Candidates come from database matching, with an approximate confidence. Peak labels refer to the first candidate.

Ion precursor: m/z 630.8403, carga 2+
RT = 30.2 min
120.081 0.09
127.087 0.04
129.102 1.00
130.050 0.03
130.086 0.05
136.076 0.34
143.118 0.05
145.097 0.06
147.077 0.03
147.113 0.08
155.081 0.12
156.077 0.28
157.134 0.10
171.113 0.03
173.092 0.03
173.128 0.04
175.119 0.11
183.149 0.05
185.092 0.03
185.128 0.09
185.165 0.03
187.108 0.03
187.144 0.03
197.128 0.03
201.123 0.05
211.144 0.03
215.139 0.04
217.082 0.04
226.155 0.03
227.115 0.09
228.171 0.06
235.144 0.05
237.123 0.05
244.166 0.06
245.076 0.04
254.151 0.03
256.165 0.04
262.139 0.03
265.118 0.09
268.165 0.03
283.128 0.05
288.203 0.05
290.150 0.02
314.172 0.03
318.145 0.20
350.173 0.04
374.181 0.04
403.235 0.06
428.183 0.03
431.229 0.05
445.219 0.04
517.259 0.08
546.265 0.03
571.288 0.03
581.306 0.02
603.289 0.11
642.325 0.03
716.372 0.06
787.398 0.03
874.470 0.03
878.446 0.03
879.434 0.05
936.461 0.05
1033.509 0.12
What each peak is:
mz,ion
156.077,y1 +H
227.115,y2 +A
374.181,y3 +F
445.219,y4 +A
546.265,y5 +T
603.289,y6 +G
716.372,y7 +L
879.434,y8 +Y
936.461,y9 +G
1033.509,y10 +P
517.259,y10^2+
581.306,y11^2+ +K
228.171,b2 +VK
211.144,b2-17
290.150,internal AFA
318.145,internal PGY
431.229,internal PGYL
120.081,imm(F)
136.076,imm(Y)
Candidates:
- VKPGYLGTAFAH 99%
Elemental formula: C60H89N15O15
Theoretical neutral mass: 1259.6663 Da
Mass error: -0.2 ppm
Backbone bonds with an ion: 11 of 11
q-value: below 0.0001
Neutral mass: 1259.666 Da
Termini: one end was not made by the enzyme
Residues the ladder does not order: none

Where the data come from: The sample material stems from Mus musculus. Kidney mitochondrial membranes (20 µg) digested with trypsin in 0.5% deoxycholate for 48 h; deoxycholate removed by ethyl acetate extraction; nano C18 reverse-phase LC, 84 min gradient; Q Exactive Plus, HCD top-10 DDA, label-free. Sample details: material: kidney mitochondrial membranes; genotype: wild type; health: healthy; time: age 4-5 weeks. Peptides were generated by digestion with trypsin. Fragmentation was done with HCD.